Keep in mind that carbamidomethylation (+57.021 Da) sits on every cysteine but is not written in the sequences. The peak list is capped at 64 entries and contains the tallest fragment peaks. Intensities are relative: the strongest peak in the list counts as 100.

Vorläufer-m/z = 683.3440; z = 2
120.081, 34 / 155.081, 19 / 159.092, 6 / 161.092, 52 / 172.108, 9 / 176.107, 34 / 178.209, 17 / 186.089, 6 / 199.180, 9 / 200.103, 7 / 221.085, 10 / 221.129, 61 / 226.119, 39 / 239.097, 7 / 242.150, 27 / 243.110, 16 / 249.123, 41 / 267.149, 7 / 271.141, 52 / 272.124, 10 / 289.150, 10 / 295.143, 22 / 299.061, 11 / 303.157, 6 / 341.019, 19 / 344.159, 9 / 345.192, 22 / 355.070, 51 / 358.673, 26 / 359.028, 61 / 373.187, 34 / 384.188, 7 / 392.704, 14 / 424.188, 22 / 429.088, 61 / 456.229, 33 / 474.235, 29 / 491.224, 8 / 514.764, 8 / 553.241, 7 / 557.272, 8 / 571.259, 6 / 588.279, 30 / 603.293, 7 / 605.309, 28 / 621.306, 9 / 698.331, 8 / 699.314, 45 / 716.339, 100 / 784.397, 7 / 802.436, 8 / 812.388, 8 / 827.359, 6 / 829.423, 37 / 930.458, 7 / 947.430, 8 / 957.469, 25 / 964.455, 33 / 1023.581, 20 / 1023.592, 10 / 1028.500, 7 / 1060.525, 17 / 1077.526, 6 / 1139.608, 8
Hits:
* FTPGAFTNQIQAA | 99%
Formula: C62H92N16O19 | Precursor error: +0.7 ppm | Matched intensity: 37% | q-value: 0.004 | Precursor neutral mass: 1364.673 Da | Termini: one end was not made by the enzyme | Order not shown by the fragments: F1-T2, P3-A5, T7-Q9
Annotated peaks: 120.081 (immonium F), 161.092 (y2), 221.129 (a2), 226.119 (int(PGA)), 249.123 (b2), 271.141 (y3-H2O), 272.124 (y3-NH3), 289.150 (y3), 344.159 (int(TNQ)), 373.187 (int(PGAF)), 456.229 (b5-H2O), 474.235 (b5), 491.224 (int(FTNQ)), 588.279 (int(PGAFTN)), 603.293 (b6-H2O), 621.306 (b6), 947.430 (b9-NH3), 964.455 (b9), 1077.526 (b10)

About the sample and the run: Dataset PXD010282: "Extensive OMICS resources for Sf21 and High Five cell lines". Organisms in this study: Spodoptera frugiperda and Trichoplusia ni. The sample: strain: High Five; material: cells; extract: tryptic peptides, high pH reversed-phase prefractionated; method: MaxQuant Andromeda peak list, HCD FTMS. Proteins were digested with trypsin. Where isotope peaks gave a fragment's charge, it was converted to its singly charged m/z.